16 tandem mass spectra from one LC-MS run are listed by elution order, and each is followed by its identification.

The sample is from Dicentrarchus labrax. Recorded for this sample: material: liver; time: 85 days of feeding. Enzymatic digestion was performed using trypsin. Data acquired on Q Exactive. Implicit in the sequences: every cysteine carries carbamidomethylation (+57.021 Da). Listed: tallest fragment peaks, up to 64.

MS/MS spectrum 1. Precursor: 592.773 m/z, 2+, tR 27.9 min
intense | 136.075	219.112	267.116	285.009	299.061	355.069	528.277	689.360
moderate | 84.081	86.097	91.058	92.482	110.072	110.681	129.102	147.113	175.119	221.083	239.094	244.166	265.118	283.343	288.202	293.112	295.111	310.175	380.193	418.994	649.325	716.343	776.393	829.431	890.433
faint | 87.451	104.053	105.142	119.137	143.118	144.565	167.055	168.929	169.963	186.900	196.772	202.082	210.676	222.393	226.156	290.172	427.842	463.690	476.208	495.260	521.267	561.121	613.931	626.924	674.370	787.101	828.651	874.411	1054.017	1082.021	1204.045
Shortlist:
1. YMNSPPGQYK (confidence 99%)
Molecular formula: C53H77N13O16S | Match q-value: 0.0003 | Species: Dicentrarchus labrax
Annotation: Imm-K-NH3 = 84.081, Imm-M = 104.053, y1-H2O = 129.102, Imm-Y = 136.075, y1 = 147.113, a2 = 267.116, b2 = 295.111, y2 = 310.175, int PPGQ = 380.193, y4 = 495.260, y6 = 689.360, y7 = 776.393, y8 = 890.433

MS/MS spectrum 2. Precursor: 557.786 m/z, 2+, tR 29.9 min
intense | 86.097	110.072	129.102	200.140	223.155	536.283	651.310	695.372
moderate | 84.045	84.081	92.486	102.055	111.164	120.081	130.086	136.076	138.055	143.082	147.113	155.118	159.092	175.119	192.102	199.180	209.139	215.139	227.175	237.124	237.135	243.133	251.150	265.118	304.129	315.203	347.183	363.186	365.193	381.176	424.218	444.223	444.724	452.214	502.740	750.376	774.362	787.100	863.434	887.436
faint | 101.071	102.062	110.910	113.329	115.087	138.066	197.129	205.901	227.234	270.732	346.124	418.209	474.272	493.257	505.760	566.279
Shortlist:
1. NIHVDTPYR (confidence 99%)
Molecular formula: C49H75N15O15 | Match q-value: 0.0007 | Species: Dicentrarchus labrax
Annotation: Imm-L/I = 86.097, Imm-H = 110.072, Imm-Y = 136.076, y1 = 175.119, a2 = 200.140, int HV-CO = 209.139, int IH-CO = 223.155, int HV = 237.135, int IH = 251.150, b3-H2O = 347.183, b3 = 365.193, y3-NH3 = 418.209, y7^2 = 444.223, y7^2 13C = 444.724, y4 = 536.283, y5 = 651.310, y6 = 750.376, y7 = 887.436

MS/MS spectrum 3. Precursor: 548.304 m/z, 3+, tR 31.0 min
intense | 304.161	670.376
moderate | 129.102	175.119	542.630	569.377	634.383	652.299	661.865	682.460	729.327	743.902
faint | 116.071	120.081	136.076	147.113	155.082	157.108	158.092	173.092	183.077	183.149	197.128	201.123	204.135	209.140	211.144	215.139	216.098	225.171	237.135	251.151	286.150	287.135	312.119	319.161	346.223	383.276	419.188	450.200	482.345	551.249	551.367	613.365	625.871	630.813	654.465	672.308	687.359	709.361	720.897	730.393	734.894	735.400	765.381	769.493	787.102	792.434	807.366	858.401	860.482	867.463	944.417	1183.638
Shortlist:
1. RLLVSLSQGNRDER (confidence 99%)
Molecular formula: C67H119N25O23 | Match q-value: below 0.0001
Annotation: y1-H2O = 157.108, y1-NH3 = 158.092, y1 = 175.119, int SL = 201.123, int SQ = 216.098, y2-H2O = 286.150, y2-NH3 = 287.135, y2 = 304.161, b3 = 383.276, y3 = 419.188, b4 = 482.345, parent-NH3^3 = 542.630, b5-H2O = 551.367, b5 = 569.377, y11^2 = 630.813, a6 = 654.465, b12-NH3^2 = 661.865, b12^2 = 670.376, y5-NH3 = 672.308, b6 = 682.460, y12^2 = 687.359, y6-NH3 = 729.327, b13^2 = 734.894, b13^2 13C = 735.400, y13^2 = 743.902, b7 = 769.493, y8-NH3 = 944.417
Likely interfering peptide: EAEITTMDGK, charge 2, m/z 547.76; its peaks: y1 = 147.113, y2 = 204.135, y3 = 319.161, y4 = 450.200, y5 = 551.249, y6 = 652.299, y7 = 765.381

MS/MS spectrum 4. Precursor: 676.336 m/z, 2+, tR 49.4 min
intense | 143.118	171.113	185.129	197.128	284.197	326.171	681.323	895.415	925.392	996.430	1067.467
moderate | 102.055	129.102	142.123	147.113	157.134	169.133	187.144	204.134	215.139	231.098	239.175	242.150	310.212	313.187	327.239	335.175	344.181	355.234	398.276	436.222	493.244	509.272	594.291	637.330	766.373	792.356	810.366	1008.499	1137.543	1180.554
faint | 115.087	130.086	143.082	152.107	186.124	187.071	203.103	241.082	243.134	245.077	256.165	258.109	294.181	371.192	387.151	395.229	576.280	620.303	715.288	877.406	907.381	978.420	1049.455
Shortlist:
1. LTEIEEQNTFK (confidence 90%)
Molecular formula: C59H94N14O22 | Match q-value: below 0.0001 | Species: Dicentrarchus labrax
Annotation: Imm-E = 102.055, y1-H2O = 129.102, y1-NH3 = 130.086, y1 = 147.113, a2 = 187.144, b2-H2O = 197.128, b2 = 215.139, y2 = 294.181, b3-H2O = 326.171, b3 = 344.181, int EEQ = 387.151, y3 = 395.229, y4 = 509.272, y5-NH3 = 620.303, y5 = 637.330, y6 = 766.373, y7-H2O = 877.406, y7 = 895.415, y8 = 1008.499, y9 = 1137.543
Likely interfering peptide: GILAADESTGTMGK, charge 2, m/z 675.83; its peaks: b2 = 171.113, y2 = 204.134, b3 = 284.197, y3 = 335.175, b4 = 355.234, y4 = 436.222, y5 = 493.244, y6 = 594.291, y7 = 681.323, y8 = 810.366, y9 = 925.392, y10 = 996.430, y11 = 1067.467, y12 = 1180.554

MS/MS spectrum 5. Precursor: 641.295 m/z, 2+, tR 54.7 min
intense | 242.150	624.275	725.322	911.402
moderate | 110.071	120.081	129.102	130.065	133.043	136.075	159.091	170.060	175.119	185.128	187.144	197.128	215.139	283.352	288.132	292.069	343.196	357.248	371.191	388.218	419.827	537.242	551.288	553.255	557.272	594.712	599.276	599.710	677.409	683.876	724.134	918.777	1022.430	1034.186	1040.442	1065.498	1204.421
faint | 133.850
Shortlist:
1. AGLEWTSTCTR (confidence 90%)
Molecular formula: C53H84N16O19S | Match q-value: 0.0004 | Species: Dicentrarchus labrax
Annotation: Imm-C(cam) = 133.043, Imm-W = 159.091, y1 = 175.119, b3 = 242.150, int WT = 288.132, a4 = 343.196, b4 = 371.191, y4 = 537.242, b5 = 557.272, y5 = 624.275, y6 = 725.322, y7 = 911.402, y8-H2O = 1022.430, y8 = 1040.442

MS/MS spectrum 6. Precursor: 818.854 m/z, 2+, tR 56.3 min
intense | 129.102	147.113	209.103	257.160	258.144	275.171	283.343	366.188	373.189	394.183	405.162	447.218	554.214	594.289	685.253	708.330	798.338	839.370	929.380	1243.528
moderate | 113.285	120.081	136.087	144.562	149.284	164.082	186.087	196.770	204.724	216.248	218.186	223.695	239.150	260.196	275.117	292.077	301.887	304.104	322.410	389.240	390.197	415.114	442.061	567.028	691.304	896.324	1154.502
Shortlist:
1. ANAHCMLMNFGDQK (confidence 99%)
Molecular formula: C67H105N21O21S3 | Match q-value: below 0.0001
Annotation: Imm-F = 120.081, y1-H2O = 129.102, y1 = 147.113, b2 = 186.087, int AH = 209.103, y2-H2O = 257.160, y2-NH3 = 258.144, y2 = 275.171, int CM = 292.077, a4 = 366.188, y3 = 390.197, b4 = 394.183, int CML = 405.162, y4 = 447.218, b5 = 554.214, y5 = 594.289, b6 = 685.253, y6-NH3 = 691.304, y6 = 708.330, b7 = 798.338, y7 = 839.370, b8 = 929.380, y10 = 1243.528

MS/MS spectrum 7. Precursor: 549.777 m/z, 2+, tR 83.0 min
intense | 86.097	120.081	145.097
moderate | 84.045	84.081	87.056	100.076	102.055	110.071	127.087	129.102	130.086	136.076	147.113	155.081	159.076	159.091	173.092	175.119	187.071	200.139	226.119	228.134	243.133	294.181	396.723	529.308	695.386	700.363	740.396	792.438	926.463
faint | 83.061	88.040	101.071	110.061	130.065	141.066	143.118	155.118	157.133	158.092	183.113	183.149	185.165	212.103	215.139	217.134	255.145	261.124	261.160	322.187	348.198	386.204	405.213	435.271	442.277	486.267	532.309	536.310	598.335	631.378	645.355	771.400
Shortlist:
1. ATGEGFLEFK (confidence 99%)
Molecular formula: C51H75N11O16 | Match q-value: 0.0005 | Species: Dicentrarchus labrax
Annotation: Imm-E-H2O = 84.045, Imm-K-NH3 = 84.081, Imm-L/I = 86.097, Imm-E = 102.055, Imm-F = 120.081, y1-H2O = 129.102, y1-NH3 = 130.086, a2 = 145.097, y1 = 147.113, b2-H2O = 155.081, b2 = 173.092, b3-H2O = 212.103, y2 = 294.181, y3-H2O = 405.213, y4 = 536.310, y6 = 740.396, y8 = 926.463

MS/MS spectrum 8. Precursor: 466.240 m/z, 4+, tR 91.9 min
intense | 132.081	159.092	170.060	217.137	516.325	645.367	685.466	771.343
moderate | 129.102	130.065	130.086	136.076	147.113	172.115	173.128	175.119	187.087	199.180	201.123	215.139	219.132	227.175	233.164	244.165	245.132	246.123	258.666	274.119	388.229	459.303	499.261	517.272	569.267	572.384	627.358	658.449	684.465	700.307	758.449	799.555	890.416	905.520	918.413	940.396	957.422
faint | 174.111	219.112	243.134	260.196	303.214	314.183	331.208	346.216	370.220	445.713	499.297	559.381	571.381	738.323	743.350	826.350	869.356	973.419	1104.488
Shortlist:
1. WPDREAMAFLEGGVRK (confidence 90%)
Molecular formula: C83H128N24O23S | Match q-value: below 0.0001 | Species: Dicentrarchus labrax
Annotation: y1-H2O = 129.102, y1-NH3 = 130.086, y1 = 147.113, Imm-W = 159.092, y5^2 = 258.666, y2 = 303.214, y6-H2O^2 = 314.183, int GGVR = 370.220, y4 = 459.303, y5-NH3 = 499.297, y5 = 516.325, int PDREA = 569.267, y6-H2O = 627.358, y6 = 645.367, int PDREAM = 700.307, b6-NH3 = 738.323, y7 = 758.449, b7-NH3 = 869.356, y8 = 905.520, b8-NH3 = 940.396, b8 = 957.422, b9 = 1104.488

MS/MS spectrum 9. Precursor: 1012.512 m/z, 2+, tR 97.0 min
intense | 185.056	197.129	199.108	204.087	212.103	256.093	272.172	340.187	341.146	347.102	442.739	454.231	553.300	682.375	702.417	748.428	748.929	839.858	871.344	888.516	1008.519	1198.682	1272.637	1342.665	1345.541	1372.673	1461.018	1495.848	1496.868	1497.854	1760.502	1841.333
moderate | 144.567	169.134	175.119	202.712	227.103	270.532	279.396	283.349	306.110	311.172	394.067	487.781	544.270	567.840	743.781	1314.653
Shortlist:
1. NPELVVGMHFFAPAHVMK (confidence 90%)
Molecular formula: C94H142N24O22S2 | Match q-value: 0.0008 | Species: Dicentrarchus labrax
Annotation: b2 = 212.103, int PEL = 340.187, b3 = 341.146, b4 = 454.231, b5 = 553.300, y6 = 682.375, b12 = 1342.665, y12 = 1372.673

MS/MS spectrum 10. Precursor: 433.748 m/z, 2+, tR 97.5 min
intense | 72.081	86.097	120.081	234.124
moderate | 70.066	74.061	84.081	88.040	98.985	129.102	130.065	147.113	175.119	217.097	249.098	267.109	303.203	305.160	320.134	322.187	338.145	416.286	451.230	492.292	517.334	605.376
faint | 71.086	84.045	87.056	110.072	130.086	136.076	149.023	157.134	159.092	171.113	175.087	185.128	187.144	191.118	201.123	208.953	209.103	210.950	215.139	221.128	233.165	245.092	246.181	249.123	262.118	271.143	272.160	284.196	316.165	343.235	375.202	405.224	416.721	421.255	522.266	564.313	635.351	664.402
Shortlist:
1. NFLAVFR (confidence 95%)
Molecular formula: C42H63N11O9 | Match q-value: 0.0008 | Species: Dicentrarchus labrax
Annotation: Imm-V = 72.081, Imm-L/I = 86.097, a1 = 87.056, Imm-F = 120.081, int LA-CO = 157.134, int AV = 171.113, y1 = 175.119, int LA = 185.128, a2 = 234.124, b2-NH3 = 245.092, b2 = 262.118, int LAV = 284.196, y2-NH3 = 305.160, y2 = 322.187, b3 = 375.202, y3 = 421.255, y4 = 492.292, y5 = 605.376

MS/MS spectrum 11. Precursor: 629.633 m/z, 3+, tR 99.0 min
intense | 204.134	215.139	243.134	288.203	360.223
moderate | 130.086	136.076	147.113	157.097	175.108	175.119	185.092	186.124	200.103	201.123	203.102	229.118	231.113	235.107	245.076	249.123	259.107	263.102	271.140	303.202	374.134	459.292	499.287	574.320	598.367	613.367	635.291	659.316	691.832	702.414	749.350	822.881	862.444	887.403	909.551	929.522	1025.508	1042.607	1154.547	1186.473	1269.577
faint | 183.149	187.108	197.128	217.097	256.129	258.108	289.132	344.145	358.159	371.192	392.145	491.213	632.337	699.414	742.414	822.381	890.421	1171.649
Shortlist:
1. IEFDLDEYCKDVGVGK (confidence 99%)
Molecular formula: C83H127N19O29S | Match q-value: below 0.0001
Annotation: y1-NH3 = 130.086, Imm-Y = 136.076, y1 = 147.113, int VG = 157.097, y2-H2O = 186.124, y2-NH3 = 187.108, int DL-CO = 201.123, y2 = 204.134, a2 = 215.139, int DL = 229.118, int FD-CO = 235.107, b2 = 243.134, int DE = 245.076, int FD = 263.102, int CK = 289.132, y3 = 303.202, int DLD = 344.145, int LDE = 358.159, y4 = 360.223, int DVGV = 371.192, int EFD-H2O = 374.134, int EFD = 392.145, y5 = 459.292, int FDLD = 491.213, y6 = 574.320, y11^2 = 635.291, y12^2 = 691.832, y7 = 702.414, y13^2 = 749.350, y14^2 = 822.881, y8 = 862.444, y15^2 = 887.403, y9 = 1025.508, y10 = 1154.547, y11 = 1269.577
Likely interfering peptide: TTAQALQELGMKPLDLR, charge 3, m/z 629.01; its peaks: y1 = 175.119, b2 = 203.102, y2 = 288.203, y5 = 613.367, y8 = 929.522, y9 = 1042.607, y10 = 1171.649

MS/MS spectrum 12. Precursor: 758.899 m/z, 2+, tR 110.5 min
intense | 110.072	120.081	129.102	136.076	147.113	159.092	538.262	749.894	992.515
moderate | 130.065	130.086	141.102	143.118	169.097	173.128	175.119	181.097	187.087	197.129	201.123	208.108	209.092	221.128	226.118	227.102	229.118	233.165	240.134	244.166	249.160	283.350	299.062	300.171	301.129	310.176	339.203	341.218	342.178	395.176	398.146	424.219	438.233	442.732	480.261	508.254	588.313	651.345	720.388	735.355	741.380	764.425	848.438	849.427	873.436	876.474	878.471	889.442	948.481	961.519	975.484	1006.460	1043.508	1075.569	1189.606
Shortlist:
1. QPLWNNLLNNYK (confidence 99%)
Molecular formula: C70H105N19O19 | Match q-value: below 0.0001
Annotation: y1-H2O = 129.102, y1-NH3 = 130.086, Imm-Y = 136.076, y1 = 147.113, Imm-W = 159.092, b2-H2O = 208.108, b2-NH3 = 209.092, b2 = 226.118, int LW = 300.171, int WN = 301.129, y2 = 310.176, b3 = 339.203, int NLL = 341.218, int NNL = 342.178, y3 = 424.219, b4-NH3 = 508.254, y4 = 538.262, y5 = 651.345, b6-H2O = 735.355, parent-H2O^2 = 749.894, y6 = 764.425, b7-H2O = 848.438, b7-NH3 = 849.427, y7 = 878.471, b8-H2O = 961.519, y8-NH3 = 975.484, y8 = 992.515, b9-H2O = 1075.569, b10-H2O = 1189.606

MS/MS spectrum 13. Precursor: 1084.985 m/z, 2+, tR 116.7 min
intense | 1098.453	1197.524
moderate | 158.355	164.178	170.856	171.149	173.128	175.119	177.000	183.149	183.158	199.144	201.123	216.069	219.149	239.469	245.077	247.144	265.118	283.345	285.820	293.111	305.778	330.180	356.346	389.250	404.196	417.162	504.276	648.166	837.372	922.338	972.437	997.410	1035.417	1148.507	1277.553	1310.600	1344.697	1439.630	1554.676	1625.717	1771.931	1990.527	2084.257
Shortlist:
1. VVTDEADELVTCSMDDTLR (confidence 99%)
Molecular formula: C87H145N23O37S2 | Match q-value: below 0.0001 | Species: Dicentrarchus labrax
Annotation: a2 = 171.149, int VT-CO = 173.128, y1 = 175.119, b2 = 199.144, int VT = 201.123, int DE = 245.077, y3 = 389.250, int TDEA = 417.162, y4 = 504.276, y7 = 837.372, y8 = 997.410, y9 = 1098.453, y10 = 1197.524, y11 = 1310.600, y13 = 1554.676, y14 = 1625.717

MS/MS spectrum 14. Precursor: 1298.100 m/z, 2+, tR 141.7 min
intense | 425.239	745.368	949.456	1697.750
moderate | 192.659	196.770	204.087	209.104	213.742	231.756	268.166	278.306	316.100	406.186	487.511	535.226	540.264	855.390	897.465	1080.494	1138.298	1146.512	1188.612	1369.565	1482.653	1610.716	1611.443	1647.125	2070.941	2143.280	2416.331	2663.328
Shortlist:
1. APVLDDSTVSQLCEMGFPLEACR (confidence 90%)
Molecular formula: C109H175N29O38S3 | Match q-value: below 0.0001
Annotation: b3 = 268.166, y3 = 406.186, int PVLD = 425.239, y4 = 535.226, int PVLDD = 540.264, y6 = 745.368, y8 = 949.456, y9 = 1080.494, y11 = 1369.565, y12 = 1482.653, y13 = 1610.716, y14 = 1697.750

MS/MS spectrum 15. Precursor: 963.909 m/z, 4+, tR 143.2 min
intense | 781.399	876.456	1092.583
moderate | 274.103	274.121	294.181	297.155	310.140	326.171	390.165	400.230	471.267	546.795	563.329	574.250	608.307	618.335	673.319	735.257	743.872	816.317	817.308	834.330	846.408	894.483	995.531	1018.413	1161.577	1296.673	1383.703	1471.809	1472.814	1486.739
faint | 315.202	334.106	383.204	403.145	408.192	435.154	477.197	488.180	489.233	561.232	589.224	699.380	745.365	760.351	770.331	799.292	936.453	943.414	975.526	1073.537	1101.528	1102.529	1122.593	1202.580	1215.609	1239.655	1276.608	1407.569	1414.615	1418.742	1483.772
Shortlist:
1. TGDEWCIYPTYDYTHCLCDSIENITHSLCTK (confidence 90%)
Molecular formula: C165H242N42O57S4 | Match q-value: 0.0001
Annotation: b3 = 274.103, b4 = 403.145, y3 = 408.192, a5 = 561.232, b5 = 589.224, y5 = 608.307, y6 = 745.365, y7 = 846.408, y23^3 = 943.414, y9 = 1073.537, y10 = 1202.580, y23^2 = 1414.615

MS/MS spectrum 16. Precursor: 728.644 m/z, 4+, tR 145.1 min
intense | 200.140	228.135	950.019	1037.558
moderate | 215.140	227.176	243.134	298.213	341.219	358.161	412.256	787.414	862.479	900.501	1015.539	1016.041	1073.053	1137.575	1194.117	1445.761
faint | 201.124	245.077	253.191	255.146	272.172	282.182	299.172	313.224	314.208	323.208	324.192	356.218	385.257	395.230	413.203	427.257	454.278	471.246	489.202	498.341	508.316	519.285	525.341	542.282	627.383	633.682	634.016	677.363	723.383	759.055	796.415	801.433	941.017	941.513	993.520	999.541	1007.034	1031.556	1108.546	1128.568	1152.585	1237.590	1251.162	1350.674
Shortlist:
1. NILAILEDMPSLRPPVDHLCELLPR (confidence 99%)
Molecular formula: C129H215N35O37S2 | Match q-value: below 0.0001
Annotation: a2 = 200.140, int SL = 201.124, int LE-CO = 215.140, int IL = 227.176, b2 = 228.135, int LE = 243.134, int ED = 245.077, y2-NH3 = 255.146, y2 = 272.172, int ILA = 298.213, a3 = 313.224, b3-H2O = 323.208, b3-NH3 = 324.192, b3 = 341.219, int ILE = 356.218, int LED = 358.161, y3 = 385.257, b4-NH3 = 395.230, b4 = 412.256, int AILE = 427.257, int PSLR = 454.278, int ILED = 471.246, int LEDM = 489.202, y4 = 498.341, b5-NH3 = 508.316, y8^2 = 519.285, b5 = 525.341, y5 = 627.383, y16^3 = 633.682, y16^3 13C = 634.016, y17^3 = 677.363, y12^2 = 723.383, y6 = 787.414, y20^3 = 796.415, y13^2 = 801.433, y7 = 900.501, y16-H2O^2 = 941.017, y16-NH3^2 = 941.513, y16^2 = 950.019, y17-NH3^2 = 1007.034, y17^2 = 1015.539, y17^2 13C = 1016.041, y8 = 1037.558, y18^2 = 1073.053, y19-H2O^2 = 1128.568, y19^2 = 1137.575, y9 = 1152.585, y20^2 = 1194.117, y12 = 1445.761